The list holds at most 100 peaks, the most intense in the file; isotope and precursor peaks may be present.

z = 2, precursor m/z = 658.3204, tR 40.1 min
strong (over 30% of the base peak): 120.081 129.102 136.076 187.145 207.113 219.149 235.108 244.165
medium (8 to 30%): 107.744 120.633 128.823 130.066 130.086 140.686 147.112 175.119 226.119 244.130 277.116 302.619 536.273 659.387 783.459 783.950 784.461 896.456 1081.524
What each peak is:
ion	m/z
y1	147.112
y2	244.165
y4	536.273
y7	896.456
y9	1081.524
b2	235.108
y1-H2O	129.102
y1-NH3	130.086
a2	207.113
immonium F	120.081
immonium Y	136.076
ID: AYANNFVYEPK, probability 0.99
Monoisotopic mass: 1314.6245 Da; Error: +1.4 ppm; Cleavages seen: 5 of 10; Protein's organism: Aspergillus brasiliensis; Precursor neutral mass: 1314.626 Da

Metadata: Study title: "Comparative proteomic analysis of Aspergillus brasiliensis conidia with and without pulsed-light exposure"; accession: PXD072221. The analysed material came from Aspergillus brasiliensis CBS 101740. The sample: strain: CBS 101740; material: conidia; treatment: pulsed light; dose: 1.24 J/cm2. The peptides come from proteins digested with trypsin. Instrument for these spectra: Q Exactive HF.